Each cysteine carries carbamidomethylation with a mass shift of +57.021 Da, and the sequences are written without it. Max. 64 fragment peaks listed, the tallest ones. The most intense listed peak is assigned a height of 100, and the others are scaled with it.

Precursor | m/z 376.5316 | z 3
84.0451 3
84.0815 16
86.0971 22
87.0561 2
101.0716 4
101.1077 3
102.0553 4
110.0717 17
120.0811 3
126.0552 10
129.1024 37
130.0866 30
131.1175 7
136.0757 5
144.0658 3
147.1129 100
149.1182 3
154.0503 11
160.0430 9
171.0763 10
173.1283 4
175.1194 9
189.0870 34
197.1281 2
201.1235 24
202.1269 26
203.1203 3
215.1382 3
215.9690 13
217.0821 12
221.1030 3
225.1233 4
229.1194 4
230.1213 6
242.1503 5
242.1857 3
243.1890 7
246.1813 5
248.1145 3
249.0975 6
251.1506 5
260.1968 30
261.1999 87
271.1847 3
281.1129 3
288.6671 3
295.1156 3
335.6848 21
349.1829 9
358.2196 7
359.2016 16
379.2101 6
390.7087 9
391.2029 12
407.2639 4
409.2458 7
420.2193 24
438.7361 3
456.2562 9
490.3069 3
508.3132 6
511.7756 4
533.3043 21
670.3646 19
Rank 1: SELQHLASSR, probability 0.99
Modified residues: none
Molecular formula: C46H78N16O17
Calculated monoisotopic mass: 1126.5731 Da
Precursor mass error: -0.1 ppm
Share of listed intensity explained: 30%
Bond coverage: 6 of 9
Source protein: Lactase/phlorizin hydrolase (Lct, F8VPT3)
Position in protein: 1179-1188
Protein's organism: Mus musculus
Neutral mass: 1126.573 Da
Peak labels:
84.0451 3 imm(E-H2O)
84.0815 16 ?
86.0971 22 imm(L/I)
87.0561 2 ?
101.0716 4 imm(Q)
101.1077 3 ?
102.0553 4 imm(E)
110.0717 17 imm(H)
120.0811 3 ?
126.0552 10 ?
129.1024 37 ?
130.0866 30 ?
131.1175 7 ?
136.0757 5 ?
144.0658 3 ?
147.1129 100 ?
149.1182 3 ?
154.0503 11 ?
160.0430 9 ?
171.0763 10 ?
173.1283 4 ?
175.1194 9 y1
189.0870 34 a2
197.1281 2 ?
201.1235 24 ?
202.1269 26 ?
203.1203 3 ?
215.1382 3 ?
215.9690 13 ?
217.0821 12 b2
221.1030 3 ?
225.1233 4 ?
229.1194 4 ?
230.1213 6 ?
242.1503 5 ?
242.1857 3 ?
243.1890 7 ?
246.1813 5 ?
248.1145 3 ?
249.0975 6 ?
251.1506 5 ?
260.1968 30 ?
261.1999 87 ?
271.1847 3 ?
281.1129 3 ?
288.6671 3 ?
295.1156 3 ?
335.6848 21 y6++
349.1829 9 y3
358.2196 7 ?
359.2016 16 ?
379.2101 6 internal LQH
390.7087 9 y7-H2O++
391.2029 12 y7-NH3++
407.2639 4 ?
409.2458 7 ?
420.2193 24 y4
438.7361 3 ?
456.2562 9 y8++
490.3069 3 ?
508.3132 6 ?
511.7756 4 y9-H2O++
533.3043 21 y5
670.3646 19 y6

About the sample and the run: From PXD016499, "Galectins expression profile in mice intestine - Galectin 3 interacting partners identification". Derived from Mus musculus. Conditions of this sample: strain: C57BL/6; material: jejunum enterocytes. Digestion protease: trypsin. Fragmentation was carried out by HCD.